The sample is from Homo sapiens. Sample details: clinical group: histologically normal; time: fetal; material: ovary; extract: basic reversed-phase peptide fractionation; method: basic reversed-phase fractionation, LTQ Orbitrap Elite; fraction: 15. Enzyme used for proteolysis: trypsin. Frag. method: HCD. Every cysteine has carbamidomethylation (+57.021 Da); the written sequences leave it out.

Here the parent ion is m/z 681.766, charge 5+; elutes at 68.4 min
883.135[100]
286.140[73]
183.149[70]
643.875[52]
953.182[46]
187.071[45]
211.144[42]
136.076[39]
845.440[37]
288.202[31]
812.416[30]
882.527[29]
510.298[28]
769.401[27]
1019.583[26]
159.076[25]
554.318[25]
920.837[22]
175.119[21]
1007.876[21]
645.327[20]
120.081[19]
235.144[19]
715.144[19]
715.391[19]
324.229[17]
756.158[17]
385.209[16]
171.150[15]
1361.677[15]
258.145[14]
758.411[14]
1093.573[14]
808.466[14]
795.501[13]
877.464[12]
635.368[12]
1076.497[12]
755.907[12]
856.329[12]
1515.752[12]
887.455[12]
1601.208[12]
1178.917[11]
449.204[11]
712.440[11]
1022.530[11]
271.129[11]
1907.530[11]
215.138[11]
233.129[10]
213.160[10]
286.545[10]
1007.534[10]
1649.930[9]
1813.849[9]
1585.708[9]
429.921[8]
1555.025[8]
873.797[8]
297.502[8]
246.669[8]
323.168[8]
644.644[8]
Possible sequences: {"DAVVYPILVEFTREVEEEPGIHSLKHNKR": "high"}
Elemental formula: C153H242N42O46; Calculated mass: 3403.7888 Da; Explained intensity: 68%; Protein match: Hypoxia up-regulated protein 1 (HYOU1, Q9Y4L1); Protein's organism: Homo sapiens; Stretches of unproven order: D1-A2, F11-E18, P19-I21, L24-K25, H26-K28
What each peak is: [(175.119, "y1"), (554.318, "y4"), (795.501, "y6"), (882.527, "y7"), (1019.583, "y8"), (510.298, "y8^2"), (643.875, "y11^2"), (769.401, "y19^3"), (812.416, "y20^3"), (845.440, "y21^3"), (883.135, "y22^3"), (920.837, "y23^3"), (953.182, "y24^3"), (1007.534, "y25^3"), (187.071, "b2"), (286.140, "b3"), (385.209, "b4"), (645.327, "b6"), (758.411, "b7"), (635.368, "y11-17^2"), (159.076, "a2"), (258.145, "a3"), (183.149, "int(PI-28)"), (211.144, "int(PI)"), (213.160, "int(LV)"), (324.229, "int(PIL)"), (120.081, "Imm-F"), (136.076, "Imm-Y"), (1007.876, "y25^3 13C")]